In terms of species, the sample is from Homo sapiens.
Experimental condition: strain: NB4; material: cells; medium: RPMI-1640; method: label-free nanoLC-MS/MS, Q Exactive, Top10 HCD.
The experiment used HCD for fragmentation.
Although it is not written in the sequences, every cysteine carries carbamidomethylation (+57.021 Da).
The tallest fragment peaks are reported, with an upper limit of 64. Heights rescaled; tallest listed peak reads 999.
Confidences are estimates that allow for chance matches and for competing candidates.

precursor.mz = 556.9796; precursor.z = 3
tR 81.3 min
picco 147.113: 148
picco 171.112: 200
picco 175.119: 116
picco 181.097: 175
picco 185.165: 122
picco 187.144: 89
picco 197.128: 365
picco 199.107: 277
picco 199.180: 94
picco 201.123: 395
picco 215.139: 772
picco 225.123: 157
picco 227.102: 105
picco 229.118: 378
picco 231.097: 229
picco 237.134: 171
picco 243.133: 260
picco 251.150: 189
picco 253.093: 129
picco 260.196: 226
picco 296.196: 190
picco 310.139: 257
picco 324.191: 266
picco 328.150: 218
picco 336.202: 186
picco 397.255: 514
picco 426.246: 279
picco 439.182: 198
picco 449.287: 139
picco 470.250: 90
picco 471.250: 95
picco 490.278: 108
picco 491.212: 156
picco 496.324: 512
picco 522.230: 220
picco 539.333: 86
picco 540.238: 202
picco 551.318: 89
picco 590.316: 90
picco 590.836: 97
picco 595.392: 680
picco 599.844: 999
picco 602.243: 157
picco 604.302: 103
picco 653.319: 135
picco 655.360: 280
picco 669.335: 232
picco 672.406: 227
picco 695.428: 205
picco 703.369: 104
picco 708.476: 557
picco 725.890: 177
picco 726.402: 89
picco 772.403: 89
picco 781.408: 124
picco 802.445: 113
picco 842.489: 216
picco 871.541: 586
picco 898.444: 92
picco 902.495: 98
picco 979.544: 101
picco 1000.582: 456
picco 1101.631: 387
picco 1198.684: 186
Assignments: 147.113: y1 | 171.112: internal-PT-CO | 181.097: internal-PT-H2O | 199.107: internal-PT | 201.123: internal-VE-CO | 215.139: a2 | 225.123: b2-H2O | 227.102: internal-EP | 229.118: internal-VE | 231.097: internal-TE | 237.134: internal-VH | 243.133: b2 | 251.150: internal-HL | 260.196: y2 | 310.139: internal-EPT-H2O | 324.191: b3-H2O | 328.150: internal-EPT | 336.202: internal-VVH | 397.255: y3 | 449.287: internal-LVVH | 471.250: b4 | 491.212: internal-PTEY | 496.324: y4 | 551.318: y9^2+ | 590.836: y10-H2O^2+ | 595.392: y5 | 599.844: y10^2+ | 604.302: internal-PTEYL | 655.360: y11-H2O^2+ | 703.369: internal-PTEYLV | 708.476: y6 | 871.541: y7 | 1000.582: y8 | 1101.631: y9 | 1198.684: y10
Sequence: ELVEPTEYLVVHLK - confident
Elemental formula: C78H125N17O23; Bond coverage: 11 of 13; Species: Homo sapiens; Neutral mass: 1667.917 Da; Stretches of unproven order: E1-L2, V3-E4